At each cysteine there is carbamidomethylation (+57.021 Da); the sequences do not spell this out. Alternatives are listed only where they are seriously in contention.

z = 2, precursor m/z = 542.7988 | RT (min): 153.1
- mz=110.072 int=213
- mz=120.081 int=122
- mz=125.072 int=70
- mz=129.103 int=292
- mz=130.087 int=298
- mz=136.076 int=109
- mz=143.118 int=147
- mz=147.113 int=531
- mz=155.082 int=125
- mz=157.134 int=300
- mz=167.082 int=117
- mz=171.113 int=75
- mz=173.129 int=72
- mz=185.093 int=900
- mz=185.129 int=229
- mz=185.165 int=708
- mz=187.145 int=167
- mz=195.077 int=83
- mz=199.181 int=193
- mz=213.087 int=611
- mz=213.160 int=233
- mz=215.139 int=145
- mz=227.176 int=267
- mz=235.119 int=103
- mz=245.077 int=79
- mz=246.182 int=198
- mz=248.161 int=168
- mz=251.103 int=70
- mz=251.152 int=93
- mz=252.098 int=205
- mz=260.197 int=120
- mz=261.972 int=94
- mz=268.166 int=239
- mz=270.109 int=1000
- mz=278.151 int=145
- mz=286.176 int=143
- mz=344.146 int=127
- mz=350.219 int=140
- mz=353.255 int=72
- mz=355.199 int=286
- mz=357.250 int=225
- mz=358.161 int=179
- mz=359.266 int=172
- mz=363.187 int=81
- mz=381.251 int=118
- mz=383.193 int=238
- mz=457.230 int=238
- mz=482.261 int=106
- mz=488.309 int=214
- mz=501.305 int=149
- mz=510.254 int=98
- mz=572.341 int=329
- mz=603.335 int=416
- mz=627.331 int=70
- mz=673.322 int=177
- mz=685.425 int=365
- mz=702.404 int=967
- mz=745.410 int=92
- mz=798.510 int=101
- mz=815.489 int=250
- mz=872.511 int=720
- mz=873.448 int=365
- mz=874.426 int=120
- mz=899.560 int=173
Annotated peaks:
129.103  y(1)-H2O
130.087  y(1)-NH3
143.118  int. GL-CO
147.113  y(1)
155.082  int. PG
171.113  int. GL
185.093  a(2)
185.165  int. LV-CO
195.077  b(2)-H2O
213.087  b(2)
213.160  int. LV
245.077  int. DQ[+0.9840]
246.182  y(2)
252.098  b(3)-H2O
268.166  int. PGL
270.109  b(3)
344.146  int. VDQ[+0.9840]
355.199  a(4)
358.161  int. DQ[+0.9840]L
359.266  y(3)
383.193  b(4)
457.230  int. LVDQ[+0.9840]
482.261  b(5)
488.309  y(4)
603.335  y(5)
702.404  y(6)
815.489  y(7)
872.511  y(8)
Best candidate: DPGLVDQ[+0.9840]LVK
Certainty: near certain, 99%
Precursor mass error: +1.7 ppm
Protein's organism: Homo sapiens
Neutral mass: 1083.583 Da
Stretches of unproven order: D1-P2

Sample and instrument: The sample originates from Homo sapiens. Conditions of this sample: strain: HEK293T; material: cells; method: Q Exactive, data-dependent MS/MS. The protease here was trypsin. Ions fragmented via HCD.